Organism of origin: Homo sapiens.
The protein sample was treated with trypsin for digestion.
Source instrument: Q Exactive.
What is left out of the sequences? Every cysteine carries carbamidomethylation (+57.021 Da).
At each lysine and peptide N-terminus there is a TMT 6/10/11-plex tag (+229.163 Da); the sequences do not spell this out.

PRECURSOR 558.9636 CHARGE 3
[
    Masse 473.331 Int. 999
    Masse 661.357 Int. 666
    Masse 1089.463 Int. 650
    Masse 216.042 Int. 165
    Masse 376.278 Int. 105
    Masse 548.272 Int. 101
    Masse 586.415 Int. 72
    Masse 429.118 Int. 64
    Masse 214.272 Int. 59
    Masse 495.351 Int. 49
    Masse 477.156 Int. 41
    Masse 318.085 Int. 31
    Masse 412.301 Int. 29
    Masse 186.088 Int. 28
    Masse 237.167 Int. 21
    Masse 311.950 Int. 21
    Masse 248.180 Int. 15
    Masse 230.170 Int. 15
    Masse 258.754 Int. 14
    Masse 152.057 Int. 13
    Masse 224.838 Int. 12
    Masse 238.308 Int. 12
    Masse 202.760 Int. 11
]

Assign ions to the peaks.
376.278: y1, 473.331: y2, 237.167: y2 2+, 586.415: y3, 548.272: b3, 661.357: b4, 1089.463: b7, 186.088: int(GQ), 429.118: int(Y[Phospho]GQ), 216.042: imm(Y(ph)), 230.170: tag ion

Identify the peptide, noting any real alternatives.
ASCLY[Phospho]GQLPK (95%)

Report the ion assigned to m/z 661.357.
The ion b4 gives the peak at m/z 661.357; it corresponds to the first 4 residues (ASCL), charge 1+.

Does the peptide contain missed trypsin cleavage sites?
Missed cleavages: none.

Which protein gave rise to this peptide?
Glutathione S-transferase P (GSTP1, P09211), residues 46 to 55.

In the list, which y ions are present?
y1, y2 and y3.